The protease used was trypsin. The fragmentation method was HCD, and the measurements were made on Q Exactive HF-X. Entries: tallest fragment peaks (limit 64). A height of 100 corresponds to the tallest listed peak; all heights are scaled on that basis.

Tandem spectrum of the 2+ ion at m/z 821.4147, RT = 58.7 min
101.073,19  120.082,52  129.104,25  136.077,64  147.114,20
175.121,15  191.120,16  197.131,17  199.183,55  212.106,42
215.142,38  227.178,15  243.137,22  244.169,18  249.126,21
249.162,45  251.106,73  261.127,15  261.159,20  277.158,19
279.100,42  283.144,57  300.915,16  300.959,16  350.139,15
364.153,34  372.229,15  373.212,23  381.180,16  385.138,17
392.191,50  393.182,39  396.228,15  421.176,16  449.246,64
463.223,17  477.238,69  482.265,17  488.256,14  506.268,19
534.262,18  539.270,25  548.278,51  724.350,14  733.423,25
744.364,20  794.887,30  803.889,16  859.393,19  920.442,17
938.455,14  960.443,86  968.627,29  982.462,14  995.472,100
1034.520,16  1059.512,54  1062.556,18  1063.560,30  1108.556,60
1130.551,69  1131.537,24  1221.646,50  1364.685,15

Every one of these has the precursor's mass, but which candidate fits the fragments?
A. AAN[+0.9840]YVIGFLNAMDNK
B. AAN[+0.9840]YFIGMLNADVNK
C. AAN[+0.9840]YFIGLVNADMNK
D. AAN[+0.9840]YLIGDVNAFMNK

Best fit: D

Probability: 95%
Fragment annotation:
- imm F, 120.082
- y1-H2O, 129.104
- imm Y, 136.077
- y1, 147.114
- y2, 261.159
- int. AN[+0.9840]Y, 350.139
- a4, 393.182
- b4, 421.176
- int. AN[+0.9840]YL, 463.223
- a5, 506.268
- b5, 534.262
- y4, 539.270
- y6, 724.350
- y8-H2O, 920.442
- y8, 938.455
- y9, 995.472
- y10, 1108.556
- y11, 1221.646